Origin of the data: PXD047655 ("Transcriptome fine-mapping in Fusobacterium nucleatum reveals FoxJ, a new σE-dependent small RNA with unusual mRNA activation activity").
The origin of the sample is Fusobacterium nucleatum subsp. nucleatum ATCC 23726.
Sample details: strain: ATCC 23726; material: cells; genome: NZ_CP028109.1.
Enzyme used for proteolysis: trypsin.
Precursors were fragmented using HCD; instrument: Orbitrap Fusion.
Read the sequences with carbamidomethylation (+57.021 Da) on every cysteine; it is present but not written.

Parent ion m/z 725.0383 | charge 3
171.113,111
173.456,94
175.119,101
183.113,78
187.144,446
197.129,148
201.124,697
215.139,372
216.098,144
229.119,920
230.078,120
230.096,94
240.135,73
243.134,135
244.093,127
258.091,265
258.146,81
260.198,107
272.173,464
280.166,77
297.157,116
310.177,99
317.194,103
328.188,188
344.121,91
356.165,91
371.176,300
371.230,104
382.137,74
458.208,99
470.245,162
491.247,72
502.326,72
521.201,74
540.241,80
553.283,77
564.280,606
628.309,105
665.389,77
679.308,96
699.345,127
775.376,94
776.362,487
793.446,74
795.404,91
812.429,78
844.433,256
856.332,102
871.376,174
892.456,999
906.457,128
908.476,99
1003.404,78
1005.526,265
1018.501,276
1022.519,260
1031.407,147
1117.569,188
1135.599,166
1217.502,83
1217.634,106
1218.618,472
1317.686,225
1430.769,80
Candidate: VEVASPCLVTVNKPN[Deamidated]YEPR
Estimated confidence: 0.70
Other possibilities: VEVASPCIVTVNKPN[Deamidated]YEPR, probability 0.25
Leucine and isoleucine cannot be told apart here.
Matched peaks, assuming the first:
  171.11 int. VA
  175.12 y1+
  201.12 a2+
  229.12 b2+
  230.10 int. PC-CO
  240.14 int. VAS-H2O
  258.09 int. PC
  258.15 int. VAS
  272.17 y2+
  310.18 b3-H2O+
  328.19 b3+
  371.18 int. PCL
  458.21 int. SPCL
  470.25 int. PCLV
  564.28 y4+
  679.31 y5+
  776.36 y6+
  844.43 y14++
  1018.50 y8+
  1117.57 y9+
  1218.62 y10+
  1317.69 y11+
  1430.77 y12+